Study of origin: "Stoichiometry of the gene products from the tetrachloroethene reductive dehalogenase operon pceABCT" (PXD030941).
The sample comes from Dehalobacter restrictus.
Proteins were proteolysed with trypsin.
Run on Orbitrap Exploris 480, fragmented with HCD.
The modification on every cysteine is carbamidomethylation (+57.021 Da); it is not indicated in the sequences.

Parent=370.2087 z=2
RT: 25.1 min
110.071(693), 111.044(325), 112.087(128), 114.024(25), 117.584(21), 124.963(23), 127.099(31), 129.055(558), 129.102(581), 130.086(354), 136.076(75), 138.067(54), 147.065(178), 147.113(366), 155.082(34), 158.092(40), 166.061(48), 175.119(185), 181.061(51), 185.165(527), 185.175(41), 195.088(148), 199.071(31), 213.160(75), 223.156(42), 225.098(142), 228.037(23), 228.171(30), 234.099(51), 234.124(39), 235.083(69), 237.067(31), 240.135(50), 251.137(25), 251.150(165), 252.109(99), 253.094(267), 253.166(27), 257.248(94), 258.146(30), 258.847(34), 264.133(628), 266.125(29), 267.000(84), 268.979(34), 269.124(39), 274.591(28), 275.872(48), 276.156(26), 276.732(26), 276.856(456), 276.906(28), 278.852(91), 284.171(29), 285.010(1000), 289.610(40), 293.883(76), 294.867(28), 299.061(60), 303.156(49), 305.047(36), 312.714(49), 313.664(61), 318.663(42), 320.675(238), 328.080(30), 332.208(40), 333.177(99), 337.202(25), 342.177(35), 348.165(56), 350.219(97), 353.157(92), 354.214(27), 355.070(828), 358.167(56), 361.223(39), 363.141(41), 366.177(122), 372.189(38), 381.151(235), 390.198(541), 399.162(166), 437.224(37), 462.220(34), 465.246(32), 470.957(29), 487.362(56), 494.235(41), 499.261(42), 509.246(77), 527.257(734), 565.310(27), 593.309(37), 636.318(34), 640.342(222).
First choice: VLHGGEK
P(correct): 0.99
Mass error: +0.6 ppm | Matched intensity: 44% | Backbone bonds with an ion: 6 of 6 | From protein: Acetate kinase (ackA, A0A857DHN5) | Protein positions: 92-98 | Neutral mass: 738.403 Da
Peak labels:
- 110.071: immonium H
- 129.102: y1-H2O
- 130.086: y1-NH3
- 147.113: y1
- 185.165: a2
- 213.160: b2
- 252.109: internal HGG
- 258.146: y2-H2O
- 264.133: y5(2+)
- 276.156: y2
- 320.675: y6(2+)
- 332.208: b3-H2O
- 333.177: y3
- 350.219: b3
- 372.189: y4-H2O
- 381.151: internal HGGE
- 390.198: y4
- 509.246: y5-H2O
- 527.257: y5
- 565.310: a6
- 593.309: b6
- 640.342: y6